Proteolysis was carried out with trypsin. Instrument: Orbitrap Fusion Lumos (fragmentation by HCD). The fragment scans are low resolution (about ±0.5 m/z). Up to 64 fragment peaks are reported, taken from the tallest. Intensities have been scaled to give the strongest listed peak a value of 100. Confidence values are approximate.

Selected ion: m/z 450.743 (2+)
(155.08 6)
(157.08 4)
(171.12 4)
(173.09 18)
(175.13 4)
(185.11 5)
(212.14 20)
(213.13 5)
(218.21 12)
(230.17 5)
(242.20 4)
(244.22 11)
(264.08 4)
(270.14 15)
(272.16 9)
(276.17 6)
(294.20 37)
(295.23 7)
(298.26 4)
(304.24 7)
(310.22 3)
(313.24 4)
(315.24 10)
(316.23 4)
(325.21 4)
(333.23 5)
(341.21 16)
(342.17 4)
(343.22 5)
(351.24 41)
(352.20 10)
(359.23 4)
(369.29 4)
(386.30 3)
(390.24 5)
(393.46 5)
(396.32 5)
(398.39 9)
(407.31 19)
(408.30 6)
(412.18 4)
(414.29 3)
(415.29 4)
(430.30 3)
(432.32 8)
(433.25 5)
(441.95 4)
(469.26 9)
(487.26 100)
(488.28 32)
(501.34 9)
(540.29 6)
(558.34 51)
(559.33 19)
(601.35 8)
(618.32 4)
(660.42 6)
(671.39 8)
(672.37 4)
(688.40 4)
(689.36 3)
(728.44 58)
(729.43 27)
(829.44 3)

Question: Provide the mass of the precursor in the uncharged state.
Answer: First m/z − 1.00728, then × 2: 899.471 Da.

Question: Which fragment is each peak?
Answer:
y2 +AK	218.21
y3 +D	333.23
y4 +G	390.24
y5 +P	487.26
y5++	244.22
y6 +A	558.34
y7 +L	671.39
y8 +G	728.44
y9 +T	829.44
y9++	415.29
b2 +AT	173.09
b3 +G	230.17
b4 +L	343.22
b5 +A	414.29
y5-H2O	469.26
b2-H2O	155.08
b3-H2O	212.14
b4-H2O	325.21
b5-H2O	396.32
a5	386.30
a4 or y3-H2O	315.24
y5 isotope	488.28
y6 isotope	559.33
y7 isotope	672.37
y8 isotope	729.43

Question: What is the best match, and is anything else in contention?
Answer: ATGLAPGDAK, confident

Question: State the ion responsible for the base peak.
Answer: The ion at m/z 487.26 is y5, corresponding to the last 5 residues (PGDAK), charge 1+.

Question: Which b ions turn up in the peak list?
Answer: b2, b3, b4 and b5.

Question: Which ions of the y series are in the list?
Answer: y2, y3, y4, y5, y6, y7, y8 and y9.